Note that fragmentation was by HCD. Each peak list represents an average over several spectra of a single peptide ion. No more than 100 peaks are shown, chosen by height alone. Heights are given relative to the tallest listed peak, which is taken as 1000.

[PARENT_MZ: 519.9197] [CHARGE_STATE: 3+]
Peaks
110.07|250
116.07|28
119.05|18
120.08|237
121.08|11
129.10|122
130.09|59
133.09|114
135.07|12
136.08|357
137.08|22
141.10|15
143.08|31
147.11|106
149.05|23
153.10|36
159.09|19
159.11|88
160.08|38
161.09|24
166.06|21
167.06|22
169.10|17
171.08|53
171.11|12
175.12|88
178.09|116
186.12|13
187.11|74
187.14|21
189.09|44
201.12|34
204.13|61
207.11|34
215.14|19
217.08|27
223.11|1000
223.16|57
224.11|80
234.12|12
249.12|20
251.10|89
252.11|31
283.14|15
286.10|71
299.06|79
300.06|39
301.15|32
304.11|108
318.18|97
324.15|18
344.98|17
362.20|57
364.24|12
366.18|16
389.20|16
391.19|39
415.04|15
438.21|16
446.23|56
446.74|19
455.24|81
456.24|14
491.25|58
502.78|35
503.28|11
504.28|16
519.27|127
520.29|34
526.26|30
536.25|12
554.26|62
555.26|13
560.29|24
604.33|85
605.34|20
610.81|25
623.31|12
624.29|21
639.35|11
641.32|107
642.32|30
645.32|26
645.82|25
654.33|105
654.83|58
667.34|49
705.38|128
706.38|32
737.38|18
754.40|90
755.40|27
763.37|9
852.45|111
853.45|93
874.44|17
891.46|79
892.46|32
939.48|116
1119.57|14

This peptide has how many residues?
Number of residues: 13.

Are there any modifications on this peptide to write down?
Modifications to report: none.

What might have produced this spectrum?
SYSTDIHLWHNGK (99%)

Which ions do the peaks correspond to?
* 147.11 = y1
* 204.13 = y2
* 318.18 = y3
* 455.24 = y4
* 641.32 = y5
* 754.40 = y6
* 891.46 = y7
* 446.23 = y7 2+
* 502.78 = y8 2+
* 1119.57 = y9
* 560.29 = y9 2+
* 610.81 = y10 2+
* 654.33 = y11 2+
* 251.10 = b2
* 129.10 = y1-H2O
* 130.09 = y1-NH3
* 186.12 = y2-H2O
* 187.11 = y2-NH3
* 301.15 = y3-NH3
* 438.21 = y4-NH3
* 624.29 = y5-NH3
* 737.38 = y6-NH3
* 874.44 = y7-NH3
* 645.32 = y11-H2O 2+
* 223.11 = a2
* 161.09 = int(ST-CO)
* 171.08 = int(ST-H2O)
* 189.09 = int(ST)
* 217.08 = int(TD)
* 224.11 = int(HN-CO)
* 252.11 = int(HN)
* 286.10 = int(STD-H2O)
* 304.11 = int(STD)
* 324.15 = int(WH)
* 364.24 = int(IHL)
* 366.18 = int(DIH)
* 110.07 = imm H
* 136.08 = imm Y
* 159.09 = imm W
* 137.08 = imm Y iso1
* 446.74 = y7 2+ iso1
* 456.24 = y4 iso1
* 503.28 = y8 2+ iso1
* 642.32 = y5 iso1
* 645.82 = y11-H2O 2+ iso1
* 654.83 = y11 2+ iso1
* 755.40 = y6 iso1
* 892.46 = y7 iso1

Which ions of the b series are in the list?
b2.

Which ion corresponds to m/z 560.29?
Peak m/z 560.29 -> y9 2+: the last 9 residues (DIHLWHNGK), charge 2+.